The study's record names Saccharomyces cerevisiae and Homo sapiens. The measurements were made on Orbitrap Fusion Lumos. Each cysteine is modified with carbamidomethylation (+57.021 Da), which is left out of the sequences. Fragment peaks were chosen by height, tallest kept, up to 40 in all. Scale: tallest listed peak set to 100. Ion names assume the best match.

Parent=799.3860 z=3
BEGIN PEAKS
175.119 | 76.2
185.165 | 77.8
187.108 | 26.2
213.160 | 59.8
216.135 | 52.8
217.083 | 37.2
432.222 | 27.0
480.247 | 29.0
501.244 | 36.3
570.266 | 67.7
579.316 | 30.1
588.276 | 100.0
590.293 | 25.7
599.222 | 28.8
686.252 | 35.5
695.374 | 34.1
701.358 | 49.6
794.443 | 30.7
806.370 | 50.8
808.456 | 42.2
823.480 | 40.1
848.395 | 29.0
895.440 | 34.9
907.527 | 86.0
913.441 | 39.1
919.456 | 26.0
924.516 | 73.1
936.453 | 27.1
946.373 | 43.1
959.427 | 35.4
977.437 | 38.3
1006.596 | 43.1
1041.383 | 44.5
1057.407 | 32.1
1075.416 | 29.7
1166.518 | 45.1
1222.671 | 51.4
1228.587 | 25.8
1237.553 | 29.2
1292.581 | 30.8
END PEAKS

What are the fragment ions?
m/z 175.119: y1 +R
m/z 432.222: y3 +QE
m/z 599.222: y4 +S[Phospho]
m/z 686.252: y5 +S
m/z 946.373: y7 +M[Oxidation]L
m/z 1075.416: y8 +E
m/z 213.160: b2 +VL
m/z 808.456: b8
m/z 907.527: b9 +V
m/z 1006.596: b10 +V
m/z 1222.671: b12 +SE
m/z 501.244: y4-H3PO4
m/z 588.276: y5-H3PO4
m/z 701.358: y6-H3PO4
m/z 848.395: y7-H3PO4
m/z 977.437: y8-H3PO4
m/z 1057.407: y8-H2O
m/z 1292.581: y11-H3PO4
m/z 185.165: a2
m/z 187.108: internal VS
m/z 216.135: internal SK
m/z 217.083: internal SE
m/z 480.247: internal PPEGV
m/z 579.316: internal PPEGVV

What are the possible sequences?
VLSKPPEGVVSEVEM[Oxidation]LSS[Phospho]QER, probability 98%

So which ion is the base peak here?
The ion y5-H3PO4 gives the peak at m/z 588.276; it corresponds to the last 5 residues (SSQER), charge 1+ after loss of phosphoric acid.

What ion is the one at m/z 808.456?
Assignment for m/z 808.456: b8, i.e. the first 8 residues (VLSKPPEG), charge 1+.

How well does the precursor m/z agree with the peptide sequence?
The expected m/z is 799.3853, making the error +0.8 ppm.